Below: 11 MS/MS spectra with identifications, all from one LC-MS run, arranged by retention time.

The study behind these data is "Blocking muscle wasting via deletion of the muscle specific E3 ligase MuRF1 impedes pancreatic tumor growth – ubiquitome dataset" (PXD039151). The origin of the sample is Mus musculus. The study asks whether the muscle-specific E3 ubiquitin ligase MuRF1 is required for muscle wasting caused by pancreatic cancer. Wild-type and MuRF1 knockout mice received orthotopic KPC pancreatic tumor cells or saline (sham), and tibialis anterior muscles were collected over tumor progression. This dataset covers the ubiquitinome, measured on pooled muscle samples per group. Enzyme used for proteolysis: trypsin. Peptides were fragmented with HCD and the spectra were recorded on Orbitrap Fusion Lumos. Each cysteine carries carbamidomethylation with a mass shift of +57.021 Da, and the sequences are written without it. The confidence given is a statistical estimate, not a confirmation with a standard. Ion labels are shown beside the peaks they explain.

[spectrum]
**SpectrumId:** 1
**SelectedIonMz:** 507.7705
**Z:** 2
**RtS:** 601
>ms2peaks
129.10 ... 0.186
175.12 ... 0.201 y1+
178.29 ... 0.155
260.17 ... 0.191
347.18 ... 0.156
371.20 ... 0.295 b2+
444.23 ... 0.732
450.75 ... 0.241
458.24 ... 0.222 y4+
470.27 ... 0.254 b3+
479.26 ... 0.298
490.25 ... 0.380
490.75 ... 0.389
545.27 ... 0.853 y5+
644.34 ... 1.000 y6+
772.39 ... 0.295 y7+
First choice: K(gg)QVSGPER
P(correct): 0.99
Calculated mass: 1013.5254 Da
Cleavages seen: 5 of 7
Precursor neutral mass: 1013.526 Da

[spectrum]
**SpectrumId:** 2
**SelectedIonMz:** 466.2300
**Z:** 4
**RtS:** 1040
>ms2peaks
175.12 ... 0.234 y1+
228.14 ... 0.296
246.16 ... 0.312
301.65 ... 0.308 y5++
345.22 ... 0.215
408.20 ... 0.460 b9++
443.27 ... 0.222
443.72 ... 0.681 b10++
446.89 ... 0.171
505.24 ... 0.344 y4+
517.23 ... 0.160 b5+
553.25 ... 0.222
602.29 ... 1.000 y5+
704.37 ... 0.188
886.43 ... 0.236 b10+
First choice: GHQGHVAAGAVSSTPSNER
P(correct): 0.90
Calculated mass: 1860.8827 Da
Cleavages seen: 6 of 18
Precursor neutral mass: 1860.891 Da

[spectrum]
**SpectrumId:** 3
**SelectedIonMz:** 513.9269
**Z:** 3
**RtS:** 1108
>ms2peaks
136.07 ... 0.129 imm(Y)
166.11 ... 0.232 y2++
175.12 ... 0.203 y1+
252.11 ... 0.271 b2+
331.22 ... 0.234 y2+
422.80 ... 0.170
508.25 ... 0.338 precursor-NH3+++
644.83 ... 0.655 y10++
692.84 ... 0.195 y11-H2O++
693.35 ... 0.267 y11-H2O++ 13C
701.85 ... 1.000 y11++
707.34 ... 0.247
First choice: HNYYTSISKDRR
P(correct): 0.90
Calculated mass: 1538.7590 Da
Cleavages seen: 4 of 11
Precursor neutral mass: 1538.759 Da

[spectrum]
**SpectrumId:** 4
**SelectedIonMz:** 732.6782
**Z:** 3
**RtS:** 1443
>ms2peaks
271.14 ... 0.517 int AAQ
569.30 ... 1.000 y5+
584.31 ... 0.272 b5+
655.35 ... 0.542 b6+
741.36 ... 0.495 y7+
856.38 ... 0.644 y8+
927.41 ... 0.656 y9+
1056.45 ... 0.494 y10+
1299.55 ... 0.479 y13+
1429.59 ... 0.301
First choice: AK(gg)AAQALEGGEEADGDPTHSK
P(correct): 0.90
Calculated mass: 2195.0091 Da
Cleavages seen: 8 of 20
Precursor neutral mass: 2195.013 Da

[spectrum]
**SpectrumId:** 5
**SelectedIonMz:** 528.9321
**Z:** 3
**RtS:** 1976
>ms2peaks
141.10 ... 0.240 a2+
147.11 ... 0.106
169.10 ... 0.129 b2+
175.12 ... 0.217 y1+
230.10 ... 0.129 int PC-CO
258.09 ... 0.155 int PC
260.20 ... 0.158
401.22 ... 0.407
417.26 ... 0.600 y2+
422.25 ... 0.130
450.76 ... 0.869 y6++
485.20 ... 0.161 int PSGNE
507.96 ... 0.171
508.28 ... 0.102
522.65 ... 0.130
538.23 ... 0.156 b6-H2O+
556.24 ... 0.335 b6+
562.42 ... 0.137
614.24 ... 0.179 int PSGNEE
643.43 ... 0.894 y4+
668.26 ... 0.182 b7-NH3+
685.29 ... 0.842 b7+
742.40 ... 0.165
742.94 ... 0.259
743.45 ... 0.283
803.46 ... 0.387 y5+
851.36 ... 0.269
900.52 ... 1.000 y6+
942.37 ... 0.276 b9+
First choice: APSGNEEPCLLK(gg)R
P(correct): 0.99
Calculated mass: 1583.7726 Da
Cleavages seen: 7 of 12
Precursor neutral mass: 1583.774 Da

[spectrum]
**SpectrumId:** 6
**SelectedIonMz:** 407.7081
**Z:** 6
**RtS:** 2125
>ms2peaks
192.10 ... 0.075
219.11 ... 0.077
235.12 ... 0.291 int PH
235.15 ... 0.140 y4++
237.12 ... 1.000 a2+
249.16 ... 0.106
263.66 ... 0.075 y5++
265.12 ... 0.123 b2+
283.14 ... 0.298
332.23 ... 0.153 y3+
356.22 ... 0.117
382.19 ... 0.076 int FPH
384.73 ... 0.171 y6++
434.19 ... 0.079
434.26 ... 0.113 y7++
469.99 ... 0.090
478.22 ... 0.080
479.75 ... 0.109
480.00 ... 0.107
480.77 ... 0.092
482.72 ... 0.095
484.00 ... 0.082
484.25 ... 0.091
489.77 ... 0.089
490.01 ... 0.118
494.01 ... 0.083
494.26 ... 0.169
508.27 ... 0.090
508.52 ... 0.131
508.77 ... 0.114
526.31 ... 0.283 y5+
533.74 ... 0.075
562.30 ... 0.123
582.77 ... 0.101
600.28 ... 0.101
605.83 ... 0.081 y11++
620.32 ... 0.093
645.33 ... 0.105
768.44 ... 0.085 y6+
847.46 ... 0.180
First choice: TYFPHFDVSHGSAQVK(gg)GHGKK
P(correct): 0.90
Calculated mass: 2440.2036 Da
Cleavages seen: 7 of 20
Precursor neutral mass: 2440.205 Da

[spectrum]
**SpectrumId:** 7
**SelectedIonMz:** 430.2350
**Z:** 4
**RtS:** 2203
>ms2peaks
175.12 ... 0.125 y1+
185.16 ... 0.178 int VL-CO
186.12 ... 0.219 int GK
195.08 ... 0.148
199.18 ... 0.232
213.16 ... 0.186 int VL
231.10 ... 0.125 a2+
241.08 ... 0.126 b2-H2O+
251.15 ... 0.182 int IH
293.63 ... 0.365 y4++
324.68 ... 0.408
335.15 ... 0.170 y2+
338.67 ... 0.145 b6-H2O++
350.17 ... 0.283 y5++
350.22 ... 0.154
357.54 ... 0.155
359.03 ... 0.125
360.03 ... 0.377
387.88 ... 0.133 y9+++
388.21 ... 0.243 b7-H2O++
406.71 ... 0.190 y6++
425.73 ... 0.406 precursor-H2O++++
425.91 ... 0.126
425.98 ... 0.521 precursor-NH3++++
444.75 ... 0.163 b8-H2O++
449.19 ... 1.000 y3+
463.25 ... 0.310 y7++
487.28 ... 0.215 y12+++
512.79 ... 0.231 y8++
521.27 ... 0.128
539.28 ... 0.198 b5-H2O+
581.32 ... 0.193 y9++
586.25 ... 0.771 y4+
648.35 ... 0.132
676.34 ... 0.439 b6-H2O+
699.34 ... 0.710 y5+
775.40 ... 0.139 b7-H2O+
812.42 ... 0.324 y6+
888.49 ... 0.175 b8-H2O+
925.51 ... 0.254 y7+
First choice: EEGKIHVLILHNCR
P(correct): 0.99
Calculated mass: 1716.9094 Da
Cleavages seen: 10 of 13
Precursor neutral mass: 1716.911 Da

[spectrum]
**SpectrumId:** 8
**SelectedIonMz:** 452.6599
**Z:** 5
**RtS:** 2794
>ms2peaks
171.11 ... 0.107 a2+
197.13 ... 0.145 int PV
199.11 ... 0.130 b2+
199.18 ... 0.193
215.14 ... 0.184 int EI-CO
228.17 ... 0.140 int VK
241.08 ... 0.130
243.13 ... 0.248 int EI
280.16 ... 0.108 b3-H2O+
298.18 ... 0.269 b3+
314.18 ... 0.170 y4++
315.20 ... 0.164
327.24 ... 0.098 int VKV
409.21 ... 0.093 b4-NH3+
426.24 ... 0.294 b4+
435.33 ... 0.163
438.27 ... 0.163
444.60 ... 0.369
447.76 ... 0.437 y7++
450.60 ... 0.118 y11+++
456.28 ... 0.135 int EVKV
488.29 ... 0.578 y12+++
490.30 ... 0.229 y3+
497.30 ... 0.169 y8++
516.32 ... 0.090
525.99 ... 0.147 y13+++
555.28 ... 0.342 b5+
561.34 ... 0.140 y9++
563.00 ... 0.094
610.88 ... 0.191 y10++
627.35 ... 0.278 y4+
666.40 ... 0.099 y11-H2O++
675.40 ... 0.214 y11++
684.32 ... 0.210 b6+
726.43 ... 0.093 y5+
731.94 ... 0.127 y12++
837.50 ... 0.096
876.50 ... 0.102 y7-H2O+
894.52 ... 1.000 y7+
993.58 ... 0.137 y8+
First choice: TPVQEEIIEVKVPAVHTK(gg)K
P(correct): 0.98
Calculated mass: 2258.2634 Da
Cleavages seen: 14 of 18
Precursor neutral mass: 2258.263 Da

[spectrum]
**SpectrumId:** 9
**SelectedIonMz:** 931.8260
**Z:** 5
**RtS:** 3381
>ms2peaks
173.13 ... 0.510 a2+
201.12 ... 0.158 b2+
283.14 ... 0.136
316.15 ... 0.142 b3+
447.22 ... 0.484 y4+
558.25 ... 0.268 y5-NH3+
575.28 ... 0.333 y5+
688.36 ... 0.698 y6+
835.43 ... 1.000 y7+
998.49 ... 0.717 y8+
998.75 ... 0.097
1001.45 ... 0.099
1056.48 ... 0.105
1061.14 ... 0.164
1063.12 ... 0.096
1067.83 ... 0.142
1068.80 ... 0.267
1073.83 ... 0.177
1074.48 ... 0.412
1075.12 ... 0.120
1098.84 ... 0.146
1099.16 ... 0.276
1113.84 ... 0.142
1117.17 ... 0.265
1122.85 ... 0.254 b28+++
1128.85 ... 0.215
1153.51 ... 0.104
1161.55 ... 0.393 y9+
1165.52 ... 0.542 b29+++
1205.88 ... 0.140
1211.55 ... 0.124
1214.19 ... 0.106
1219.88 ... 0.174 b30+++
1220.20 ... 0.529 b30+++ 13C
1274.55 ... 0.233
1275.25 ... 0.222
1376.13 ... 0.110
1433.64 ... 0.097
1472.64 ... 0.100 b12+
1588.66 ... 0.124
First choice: SLDWENPTEREDDSDKYCKLHLQQSGSFQYYFLQGNEK
P(correct): 0.90
Calculated mass: 4654.0983 Da
Cleavages seen: 10 of 37
Precursor neutral mass: 4654.094 Da

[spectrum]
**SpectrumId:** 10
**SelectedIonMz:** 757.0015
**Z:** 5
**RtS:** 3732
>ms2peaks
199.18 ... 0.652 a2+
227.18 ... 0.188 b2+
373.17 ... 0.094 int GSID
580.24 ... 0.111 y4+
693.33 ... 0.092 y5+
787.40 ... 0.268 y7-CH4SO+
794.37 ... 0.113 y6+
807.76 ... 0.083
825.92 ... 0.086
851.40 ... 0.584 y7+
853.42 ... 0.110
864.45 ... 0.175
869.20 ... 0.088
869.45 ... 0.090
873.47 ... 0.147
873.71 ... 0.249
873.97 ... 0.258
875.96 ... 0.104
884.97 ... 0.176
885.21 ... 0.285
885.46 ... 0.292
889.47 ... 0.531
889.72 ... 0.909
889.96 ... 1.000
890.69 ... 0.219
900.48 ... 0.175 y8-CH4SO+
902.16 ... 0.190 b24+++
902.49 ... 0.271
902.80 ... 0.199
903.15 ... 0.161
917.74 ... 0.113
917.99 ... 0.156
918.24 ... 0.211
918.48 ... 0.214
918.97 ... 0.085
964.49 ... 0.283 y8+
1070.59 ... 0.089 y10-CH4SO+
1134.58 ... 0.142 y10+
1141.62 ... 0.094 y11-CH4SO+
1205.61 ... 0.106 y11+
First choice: LLGSIDIDHTQYKFGHTKVFFKAGLLGTLEEM(ox)R
P(correct): 0.90
Calculated mass: 3779.9709 Da
Cleavages seen: 9 of 32
Precursor neutral mass: 3779.971 Da

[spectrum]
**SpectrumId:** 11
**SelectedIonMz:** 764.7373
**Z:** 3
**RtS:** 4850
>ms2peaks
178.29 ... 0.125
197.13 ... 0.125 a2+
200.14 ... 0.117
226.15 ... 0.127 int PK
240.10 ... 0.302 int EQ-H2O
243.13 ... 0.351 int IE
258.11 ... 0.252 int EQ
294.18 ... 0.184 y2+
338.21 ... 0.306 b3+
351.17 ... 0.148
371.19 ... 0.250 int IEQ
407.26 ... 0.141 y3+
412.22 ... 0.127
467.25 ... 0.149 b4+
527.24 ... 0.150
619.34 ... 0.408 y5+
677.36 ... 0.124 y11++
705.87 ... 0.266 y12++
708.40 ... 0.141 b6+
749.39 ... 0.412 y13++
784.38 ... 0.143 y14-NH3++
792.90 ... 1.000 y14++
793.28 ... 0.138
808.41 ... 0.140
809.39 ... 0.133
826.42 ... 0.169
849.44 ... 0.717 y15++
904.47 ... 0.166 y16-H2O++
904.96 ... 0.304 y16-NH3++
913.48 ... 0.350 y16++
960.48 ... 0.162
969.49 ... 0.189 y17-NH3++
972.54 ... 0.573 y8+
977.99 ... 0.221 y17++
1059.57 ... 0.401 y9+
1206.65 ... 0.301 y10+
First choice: (pyro)-QIIEQLSSGFFSPKQPDLFK
P(correct): 0.99
Calculated mass: 2291.1838 Da
Cleavages seen: 13 of 19
Precursor neutral mass: 2291.190 Da